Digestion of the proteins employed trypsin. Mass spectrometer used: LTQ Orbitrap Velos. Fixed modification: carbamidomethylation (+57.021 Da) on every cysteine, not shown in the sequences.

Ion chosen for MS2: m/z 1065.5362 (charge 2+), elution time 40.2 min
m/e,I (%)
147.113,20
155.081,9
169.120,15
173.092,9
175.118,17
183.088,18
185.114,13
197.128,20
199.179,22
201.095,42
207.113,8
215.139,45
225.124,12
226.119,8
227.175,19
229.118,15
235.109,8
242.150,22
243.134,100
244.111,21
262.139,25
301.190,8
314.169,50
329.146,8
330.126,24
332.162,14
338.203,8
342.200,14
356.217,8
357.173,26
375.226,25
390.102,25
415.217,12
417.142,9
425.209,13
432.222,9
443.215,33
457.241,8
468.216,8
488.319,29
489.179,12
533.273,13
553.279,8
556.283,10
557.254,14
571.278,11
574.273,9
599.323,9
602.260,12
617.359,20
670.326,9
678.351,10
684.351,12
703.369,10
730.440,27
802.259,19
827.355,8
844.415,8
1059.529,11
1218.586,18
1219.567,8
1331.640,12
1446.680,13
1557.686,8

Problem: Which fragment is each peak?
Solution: 147.113 y1 | 262.139 y2 | 375.226 y3 | 617.359 y5 | 730.440 y6 | 1218.586 y10 | 243.134 b2 | 314.169 b3 | 443.215 b4 | 684.351 b6 | 225.124 b2-H2O | 425.209 b4-H2O | 215.139 a2 | 415.217 a4 | 329.146 int NDV | 342.200 int VLE | 356.217 int LEL | 489.179 int CNDV

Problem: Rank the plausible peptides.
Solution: IEAELQDICNDVLELLDK
Probability: 99%